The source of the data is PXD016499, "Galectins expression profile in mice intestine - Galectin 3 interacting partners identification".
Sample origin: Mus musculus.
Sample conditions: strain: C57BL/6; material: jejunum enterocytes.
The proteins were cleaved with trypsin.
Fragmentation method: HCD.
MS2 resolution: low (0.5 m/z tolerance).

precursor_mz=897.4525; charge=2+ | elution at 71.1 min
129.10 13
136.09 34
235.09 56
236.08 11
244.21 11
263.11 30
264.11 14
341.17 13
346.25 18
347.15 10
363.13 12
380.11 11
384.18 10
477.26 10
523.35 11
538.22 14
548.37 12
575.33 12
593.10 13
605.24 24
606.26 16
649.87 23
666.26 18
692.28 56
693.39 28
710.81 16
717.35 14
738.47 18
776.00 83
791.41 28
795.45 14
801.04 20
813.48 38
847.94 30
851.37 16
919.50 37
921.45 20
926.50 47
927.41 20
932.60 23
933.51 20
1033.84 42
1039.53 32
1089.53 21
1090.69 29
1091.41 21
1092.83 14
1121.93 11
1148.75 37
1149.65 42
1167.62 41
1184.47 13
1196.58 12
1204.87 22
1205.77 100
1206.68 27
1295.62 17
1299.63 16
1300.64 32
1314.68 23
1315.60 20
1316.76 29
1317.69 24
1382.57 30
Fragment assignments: 538.22 y4, 666.26 y5, 813.48 y6, 926.50 y7, 1039.53 y8, 1167.62 y9, 1295.62 y10, 1382.57 y11, 692.28 y11²⁺, 776.00 y13²⁺, 244.21 b2, 341.17 b3, 851.37 b8-NH3, 384.18 a4, 795.45 y6-H2O or y14-H2O²⁺, 136.09 immonium Y, 927.41 y7+i
Proposed sequence: WGPASQQILFQAYER, 99%
Calculated mass: 1792.8897 Da | Share of listed intensity explained: 31% | Organism: Mus musculus | Observed mass: 1792.890 Da | Residues the ladder does not order: W1-G2, A12-R15